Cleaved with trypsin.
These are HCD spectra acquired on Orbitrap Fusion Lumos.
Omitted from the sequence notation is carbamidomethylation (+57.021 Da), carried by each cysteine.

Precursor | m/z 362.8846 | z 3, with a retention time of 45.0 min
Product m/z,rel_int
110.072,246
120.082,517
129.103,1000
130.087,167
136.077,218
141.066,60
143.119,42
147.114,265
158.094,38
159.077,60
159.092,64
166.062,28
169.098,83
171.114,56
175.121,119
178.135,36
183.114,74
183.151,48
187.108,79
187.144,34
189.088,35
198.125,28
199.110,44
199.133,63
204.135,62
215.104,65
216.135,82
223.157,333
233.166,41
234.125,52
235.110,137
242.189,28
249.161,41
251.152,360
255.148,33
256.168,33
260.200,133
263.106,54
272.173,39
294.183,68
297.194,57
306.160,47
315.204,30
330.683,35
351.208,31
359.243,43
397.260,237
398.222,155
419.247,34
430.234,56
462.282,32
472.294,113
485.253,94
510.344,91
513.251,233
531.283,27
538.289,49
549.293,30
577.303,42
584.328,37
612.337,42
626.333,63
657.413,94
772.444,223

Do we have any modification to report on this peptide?
None to report.

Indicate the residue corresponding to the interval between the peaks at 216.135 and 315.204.
Observed difference: 99.069. Matching residue: valine (V). Residue mass: 99.068.

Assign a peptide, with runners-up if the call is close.
SKVDFLHIK (confidence 0.99)

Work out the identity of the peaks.
110.072: imm H
120.082: imm F
129.103: y1-H2O
130.087: y1-NH3
147.114: y1
198.125: b2-H2O
199.110: b2-NH3
199.133: y3²⁺
216.135: b2
242.189: y2-H2O
260.200: y2
297.194: b3-H2O
315.204: b3
397.260: y3
398.222: internal-FLH
430.234: b4
510.344: y4
513.251: internal-DFLH
577.303: b5
657.413: y5
772.444: y6

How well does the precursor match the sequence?
From the calculated m/z, 362.8817, an error of +7.9 ppm follows.

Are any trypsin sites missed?
Yes: after K2 (1 in all).